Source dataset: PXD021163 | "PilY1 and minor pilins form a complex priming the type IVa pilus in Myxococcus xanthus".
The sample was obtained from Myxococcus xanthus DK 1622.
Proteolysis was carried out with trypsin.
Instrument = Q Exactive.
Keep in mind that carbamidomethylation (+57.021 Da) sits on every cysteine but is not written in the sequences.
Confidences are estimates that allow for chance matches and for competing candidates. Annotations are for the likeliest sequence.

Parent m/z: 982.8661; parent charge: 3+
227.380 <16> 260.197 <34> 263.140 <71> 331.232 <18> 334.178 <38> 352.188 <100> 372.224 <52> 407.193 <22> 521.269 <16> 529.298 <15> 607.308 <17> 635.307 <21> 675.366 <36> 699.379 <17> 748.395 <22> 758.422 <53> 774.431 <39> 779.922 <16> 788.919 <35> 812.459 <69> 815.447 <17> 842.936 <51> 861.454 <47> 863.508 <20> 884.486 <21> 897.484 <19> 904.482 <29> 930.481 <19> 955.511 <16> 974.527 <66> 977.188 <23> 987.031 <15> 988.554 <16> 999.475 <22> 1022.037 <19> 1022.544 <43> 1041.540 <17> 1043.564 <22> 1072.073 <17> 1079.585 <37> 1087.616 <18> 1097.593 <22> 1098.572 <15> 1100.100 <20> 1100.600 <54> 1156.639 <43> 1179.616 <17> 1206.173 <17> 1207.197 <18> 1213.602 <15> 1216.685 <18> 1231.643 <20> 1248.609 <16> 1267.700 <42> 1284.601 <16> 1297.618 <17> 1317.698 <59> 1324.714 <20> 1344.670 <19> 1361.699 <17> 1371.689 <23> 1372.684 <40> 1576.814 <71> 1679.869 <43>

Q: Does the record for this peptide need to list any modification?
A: No, nothing to report.

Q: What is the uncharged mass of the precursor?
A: 2945.576 Da. Working: subtract the proton mass 1.00728 from the m/z, then multiply by 3.

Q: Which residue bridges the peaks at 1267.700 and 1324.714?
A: The difference is 57.014, which corresponds to glycine (G), residue mass 57.021.

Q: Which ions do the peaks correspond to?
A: 260.197 y2, 331.232 y3, 861.454 y8, 974.527 y9, 1087.616 y10, 1317.698 y12, 1679.869 y16, 1022.037 y19(2+), 1100.100 y21(2+), 1156.639 y22(2+), 1206.173 y23(2+), 407.193 b3, 635.307 b5, 748.395 b6, 904.482 b8, 1041.540 b9, 521.269 b9(2+), 1267.700 b11, 1324.714 b12, 779.922 b14(2+), 815.447 b15(2+), 930.481 b17(2+), 987.031 b18(2+), 1043.564 b19(2+), 607.308 a5, 977.188 parent-NH3(3+), 1022.544 y19(2+) 13C

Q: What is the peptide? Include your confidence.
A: KYDEVLGVHLIGPHATELLAEACVALK (99%)

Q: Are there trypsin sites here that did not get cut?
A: 1, namely after K1.

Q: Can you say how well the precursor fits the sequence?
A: Calc. m/z 982.8634, error +2.7 ppm.

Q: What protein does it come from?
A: Dihydrolipoyl dehydrogenase (lpdA, Q1D4M9), residues 403 to 429.

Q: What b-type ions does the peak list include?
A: b3, b5, b6, b8, b9, b11, b12, b14, b15, b17, b18 and b19.